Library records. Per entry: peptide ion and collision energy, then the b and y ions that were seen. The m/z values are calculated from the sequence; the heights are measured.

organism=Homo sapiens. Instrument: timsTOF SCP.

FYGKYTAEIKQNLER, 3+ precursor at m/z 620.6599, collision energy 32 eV
266.148[467] [y4++]
304.162[139] [y2]
311.139[1000] [b2]
368.160[584] [b3]
394.225[657] [y6++]
417.246[168] [y3]
450.767[963] [y7++]
480.727[66] [b8++]
496.255[292] [b4]
531.289[606] [y4]
550.807[577] [y9++]
601.316[387] [b10++]
601.330[489] [y10++]
659.319[584] [b5]
659.347[817] [y5]
665.346[613] [b11++]
682.862[898] [y11++]
746.910[212] [y12++]
760.366[372] [b6]
775.420[643] [y13++]
787.442[723] [y6]
831.404[321] [b7]
856.952[781] [y14++]
900.526[453] [y7]
960.446[350] [b8]
1029.569[328] [y8]
1100.606[299] [y9]

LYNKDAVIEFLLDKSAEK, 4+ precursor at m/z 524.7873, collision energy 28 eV
276.155[673] [y2]
317.663[789] [b5++]
339.177[1000] [y6++]
347.193[933] [y3]
395.719[423] [y7++]
434.225[500] [y4]
452.261[490] [y8++]
525.795[539] [y9++]
646.858[865] [y11++]
677.346[548] [y6]
705.357[548] [b6]
731.911[644] [y13++]
790.430[394] [y7]
804.425[529] [b7]
903.515[394] [y8]
1179.626[106] [y10]

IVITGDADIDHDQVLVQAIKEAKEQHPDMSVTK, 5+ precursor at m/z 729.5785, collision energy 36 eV
213.160[723] [b2]
248.160[546] [y2]
283.154[400] [y5++]
326.244[631] [b3]
347.229[392] [y3]
389.194[300] [y7++]
427.292[415] [b4]
434.261[639] [y4]
457.724[1000] [y8++]
484.313[231] [b5]
521.753[754] [y9++]
565.301[469] [y5]
586.274[154] [y10++]
633.304[323] [b12++]
670.377[415] [b7]
680.328[623] [y6]
685.840[323] [y12++]
697.333[731] [b13++]
746.868[146] [b14++]
777.381[977] [y7]
785.404[277] [b8]
814.409[454] [y14++]
870.951[592] [y15++]
898.488[385] [b9]
906.470[377] [y16++]
914.440[161] [y8]
1020.033[423] [y18++]
1042.499[508] [y9]
1076.575[738] [y19++]
1171.541[377] [y10]
1499.716[146] [y13]

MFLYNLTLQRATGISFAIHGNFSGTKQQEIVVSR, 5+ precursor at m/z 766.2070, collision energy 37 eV
279.116[747] [b2]
361.219[667] [y3]
392.200[233] [b3]
415.740[247] [y7++]
460.288[533] [y4]
479.769[413] [y8++]
573.372[1000] [y5]
594.341[300] [y10++]
622.852[807] [y11++]
666.367[407] [y12++]
669.307[173] [b5]
676.363[560] [b11++]
702.414[606] [y6]
726.887[353] [b12++]
782.391[727] [b6]
796.923[493] [y14++]
825.434[500] [y15++]
830.473[287] [y7]
855.456[253] [b15++]
883.438[220] [b7]
893.963[440] [y16++]
950.505[87] [y17++]
958.532[293] [y8]
986.024[360] [y18++]
1086.627[67] [y9]
1320.673[313] [b24++]

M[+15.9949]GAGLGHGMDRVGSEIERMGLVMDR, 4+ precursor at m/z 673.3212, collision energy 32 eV
205.064[439] [b2]
260.631[598] [y4++]
276.101[1000] [b3]
290.146[589] [y2]
333.123[691] [b4]
421.186[888] [y3]
446.207[636] [b5]
489.255[813] [y8++]
503.228[691] [b6]
520.255[972] [y4]
550.242[822] [b11++]
553.776[720] [y9++]
599.776[430] [b12++]
610.318[710] [y10++]
633.339[710] [y5]
640.287[336] [b7]
674.839[645] [y11++]
690.360[561] [y6]
697.309[439] [b8]
736.324[262] [b15++]
746.866[103] [y13++]
796.400[448] [y14++]
821.401[598] [y7]
857.388[551] [b17++]
874.451[533] [y15++]
943.376[243] [b10]
997.484[448] [y17++]
1029.469[206] [b20++]
1094.525[944] [y19++]

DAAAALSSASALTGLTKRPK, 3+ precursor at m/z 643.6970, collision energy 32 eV
258.108[734] [b3]
329.146[455] [b4]
400.183[1000] [b5]
507.327[448] [y9++]
513.267[161] [b6]
528.362[70] [y4]
542.846[545] [y10++]
586.362[399] [y11++]
629.409[175] [y5]
665.396[895] [y13++]
708.912[573] [y14++]
765.454[259] [y15++]
799.515[196] [y7]
800.973[874] [y16++]
836.491[259] [y17++]
872.010[343] [y18++]
900.562[301] [y8]
1171.716[63] [y11]
1242.753[196] [y12]

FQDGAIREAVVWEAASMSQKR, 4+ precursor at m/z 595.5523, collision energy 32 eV
276.134[545] [b2]
303.214[707] [y2]
325.176[707] [y5++]
368.692[586] [y6++]
391.161[616] [b3]
404.211[121] [y7++]
431.272[505] [y3]
439.729[636] [y8++]
494.746[535] [b9++]
504.251[748] [y9++]
518.305[899] [y4]
544.280[869] [b10++]
632.304[768] [b6]
649.345[586] [y5]
686.854[970] [b12++]
696.359[838] [y12++]
731.877[646] [y13++]
736.377[849] [y6]
751.375[576] [b13++]
796.398[101] [y14++]
807.414[1000] [y7]
874.449[444] [y15++]
878.451[101] [y8]
988.485[212] [b9]
1007.494[293] [y9]
1087.553[354] [b10]
1186.621[202] [b11]
1193.573[242] [y10]
1372.701[434] [b12]

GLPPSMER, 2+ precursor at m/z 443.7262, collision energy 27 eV
304.162[257] [y2]
435.202[403] [y3]
522.234[413] [y4]
619.287[1000] [y5]
716.340[364] [y6]

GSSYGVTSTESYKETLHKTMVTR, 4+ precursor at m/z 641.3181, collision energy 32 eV
375.235[172] [y3]
436.742[273] [y7++]
506.276[420] [y4]
543.808[240] [y9++]
551.246[189] [b6]
607.323[1000] [y5]
608.329[471] [y10++]
652.294[42] [b7]
672.377[252] [y11++]
735.418[525] [y6]
739.326[294] [b8]
753.909[567] [y12++]
789.352[198] [b15++]
797.424[231] [y13++]
861.946[504] [y14++]
872.477[328] [y7]
912.470[483] [y15++]
914.423[130] [b17++]
955.986[290] [y16++]
985.561[181] [y8]
1006.510[214] [y17++]
1056.044[147] [y18++]

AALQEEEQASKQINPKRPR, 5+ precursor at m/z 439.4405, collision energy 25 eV
256.166[213] [b3]
272.172[227] [y2]
327.214[391] [y5++]
384.224[159] [b4]
384.235[92] [y6++]
428.273[106] [y3]
440.777[473] [y7++]
504.807[1000] [y8++]
513.267[237] [b5]
612.370[242] [y10++]
642.309[208] [b6]
647.889[449] [y11++]
653.421[261] [y5]
711.918[449] [y12++]
767.464[53] [y6]

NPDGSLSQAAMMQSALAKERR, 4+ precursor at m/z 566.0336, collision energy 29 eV
327.130[1000] [b3]
331.220[584] [y2]
384.151[426] [b4]
460.263[346] [y3]
465.778[594] [y8++]
471.183[208] [b5]
529.807[703] [y9++]
584.267[792] [b6]
595.327[574] [y10++]
660.847[228] [y11++]
671.299[446] [b7]
696.366[980] [y12++]
731.885[386] [y13++]
772.479[673] [y6]
795.914[356] [y14++]
941.432[426] [b10]

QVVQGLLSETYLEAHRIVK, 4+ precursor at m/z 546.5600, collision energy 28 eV
228.134[1000] [b2]
327.203[624] [b3]
483.298[468] [y8++]
512.283[532] [b5]
515.366[844] [y4]
615.354[587] [y10++]
625.367[431] [b6]
652.425[119] [y5]
679.875[670] [y11++]
723.391[670] [y12++]
723.462[358] [y6]
779.933[569] [y13++]
836.475[293] [y14++]
852.505[449] [y7]

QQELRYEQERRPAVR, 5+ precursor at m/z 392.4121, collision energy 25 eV
345.224[841] [y3]
377.743[614] [y6++]
386.167[955] [b3]
409.711[750] [b6++]
442.265[580] [y7++]
442.277[1000] [y4]
506.294[886] [y8++]
570.815[739] [y9++]
652.347[636] [y10++]
680.834[284] [b10++]